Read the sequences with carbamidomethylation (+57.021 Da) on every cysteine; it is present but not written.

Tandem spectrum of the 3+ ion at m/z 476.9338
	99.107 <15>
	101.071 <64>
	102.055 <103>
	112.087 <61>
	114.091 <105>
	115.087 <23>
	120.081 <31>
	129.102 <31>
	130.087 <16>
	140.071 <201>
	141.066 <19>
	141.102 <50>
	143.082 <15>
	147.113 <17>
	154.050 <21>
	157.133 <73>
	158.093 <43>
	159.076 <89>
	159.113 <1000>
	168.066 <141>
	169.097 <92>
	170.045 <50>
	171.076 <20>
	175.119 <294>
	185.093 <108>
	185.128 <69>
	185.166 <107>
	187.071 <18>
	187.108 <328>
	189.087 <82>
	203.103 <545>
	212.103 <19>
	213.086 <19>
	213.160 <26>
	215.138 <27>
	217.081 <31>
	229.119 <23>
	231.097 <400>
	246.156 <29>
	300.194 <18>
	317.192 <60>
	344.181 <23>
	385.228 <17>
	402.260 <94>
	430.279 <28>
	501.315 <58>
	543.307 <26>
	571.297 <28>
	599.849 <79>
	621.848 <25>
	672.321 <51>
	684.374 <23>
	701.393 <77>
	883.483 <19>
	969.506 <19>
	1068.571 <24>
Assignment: TELVERAEAIAAR
Confidence: 99%
Formula: C60H105N19O21
Calculated monoisotopic mass: 1427.7732 Da
Mass error: +4.4 ppm
Share of listed intensity explained: 38%
Observed mass: 1427.780 Da
Residues whose order the peaks leave open: T1-E2, V4-R6, A7-E8
Matched peaks:
E immonium	102.055
R-NH3 immonium	112.087
y1-NH3	158.093
y1	175.119
a2	203.103
b2-H2O	213.086
b2	231.097
y2	246.156
y3	317.192
b3	344.181
y4	430.279
y5	501.315
y10++	543.307
y11++	599.849
y7-NH3	684.374
y7	701.393
y9-NH3	969.506
y10-NH3	1068.571

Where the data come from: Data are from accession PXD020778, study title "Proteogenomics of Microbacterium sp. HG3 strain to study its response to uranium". organism=Microbacterium sp. Sample details: strain: HG3. Proteins were cut into peptides with trypsin. The data come from Q Exactive HF.